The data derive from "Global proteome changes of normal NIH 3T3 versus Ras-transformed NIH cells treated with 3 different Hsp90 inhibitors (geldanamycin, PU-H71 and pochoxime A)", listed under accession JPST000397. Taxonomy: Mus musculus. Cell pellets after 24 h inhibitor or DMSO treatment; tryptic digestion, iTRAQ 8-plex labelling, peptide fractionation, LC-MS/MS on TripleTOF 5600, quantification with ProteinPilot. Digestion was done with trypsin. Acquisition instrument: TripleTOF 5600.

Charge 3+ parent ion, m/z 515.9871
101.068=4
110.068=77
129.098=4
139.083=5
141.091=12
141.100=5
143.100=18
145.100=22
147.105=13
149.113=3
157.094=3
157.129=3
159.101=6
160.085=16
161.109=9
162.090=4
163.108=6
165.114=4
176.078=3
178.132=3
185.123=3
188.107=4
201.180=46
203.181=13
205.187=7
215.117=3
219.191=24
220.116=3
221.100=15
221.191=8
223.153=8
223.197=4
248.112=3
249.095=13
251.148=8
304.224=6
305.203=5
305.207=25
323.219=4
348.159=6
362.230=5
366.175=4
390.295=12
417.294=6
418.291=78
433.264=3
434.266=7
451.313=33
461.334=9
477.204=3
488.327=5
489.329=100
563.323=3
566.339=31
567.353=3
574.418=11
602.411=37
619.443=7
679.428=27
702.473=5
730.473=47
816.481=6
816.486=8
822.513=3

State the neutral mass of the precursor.
Result 1544.939 Da; calc: (m/z − 1.00728) × 3.

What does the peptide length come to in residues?
Number of residues: 8.

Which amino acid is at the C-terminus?
Lysine, i.e. K.

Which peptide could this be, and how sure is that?
  [+304.2054]-IAIQHLDK[+304.2054]	confident, 99%

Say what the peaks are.
101.068 imm(Q) | 110.068 imm(H) | 223.153 int(HL-28) | 251.148 int(HL) | 305.207 whole tag | 366.175 int(HLD) | 390.295 a1 | 418.291 b1 | 434.266 b5^2+ | 451.313 y1 | 461.334 a2 | 489.329 b2 | 566.339 y2 | 574.418 a3 | 602.411 b3 | 679.428 y3 | 702.473 a4 | 730.473 b4 | 816.486 y4

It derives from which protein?
T-complex protein 1 subunit epsilon (Cct5, P80316), residues 143 to 150.

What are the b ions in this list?
b1, b2, b3, b4 and b5.

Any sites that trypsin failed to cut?
No, none.

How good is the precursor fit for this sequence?
Expected m/z 515.9906; deviation -6.8 ppm.